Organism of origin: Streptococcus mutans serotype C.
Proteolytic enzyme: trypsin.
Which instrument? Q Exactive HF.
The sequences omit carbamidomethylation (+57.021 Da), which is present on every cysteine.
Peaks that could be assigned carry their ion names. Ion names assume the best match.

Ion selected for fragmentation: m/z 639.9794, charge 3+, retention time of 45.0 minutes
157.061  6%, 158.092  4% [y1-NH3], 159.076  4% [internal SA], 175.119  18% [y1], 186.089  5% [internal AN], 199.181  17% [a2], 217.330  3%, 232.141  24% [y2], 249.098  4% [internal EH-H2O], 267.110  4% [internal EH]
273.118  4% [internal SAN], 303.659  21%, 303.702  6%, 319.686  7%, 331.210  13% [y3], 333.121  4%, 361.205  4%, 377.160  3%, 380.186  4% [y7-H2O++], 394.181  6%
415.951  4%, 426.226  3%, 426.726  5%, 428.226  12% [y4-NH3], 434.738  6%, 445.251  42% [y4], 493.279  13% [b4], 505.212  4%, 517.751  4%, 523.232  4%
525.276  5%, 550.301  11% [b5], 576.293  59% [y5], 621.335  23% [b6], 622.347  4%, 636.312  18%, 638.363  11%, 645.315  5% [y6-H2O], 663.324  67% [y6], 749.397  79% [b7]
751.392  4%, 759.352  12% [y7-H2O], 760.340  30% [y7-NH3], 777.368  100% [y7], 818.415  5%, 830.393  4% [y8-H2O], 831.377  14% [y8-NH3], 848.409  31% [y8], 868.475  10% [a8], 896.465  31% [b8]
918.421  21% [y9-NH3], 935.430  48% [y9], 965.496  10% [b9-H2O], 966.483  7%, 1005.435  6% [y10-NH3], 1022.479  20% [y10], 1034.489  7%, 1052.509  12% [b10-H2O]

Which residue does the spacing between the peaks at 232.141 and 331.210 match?
Taking the difference yields 99.069, in agreement with valine (V), residue mass 99.068.

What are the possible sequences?
1. LLEHGAQFSSANSMNVGR (confidence 0.99)

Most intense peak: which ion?
For m/z 777.368, the assignment is y7: the last 7 residues (NSMNVGR), charge 1+.

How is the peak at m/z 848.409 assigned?
mz=848.409; ion=y8; description=the last 8 residues (ANSMNVGR), charge 1+

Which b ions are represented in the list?
b4, b5, b6, b7 and b8.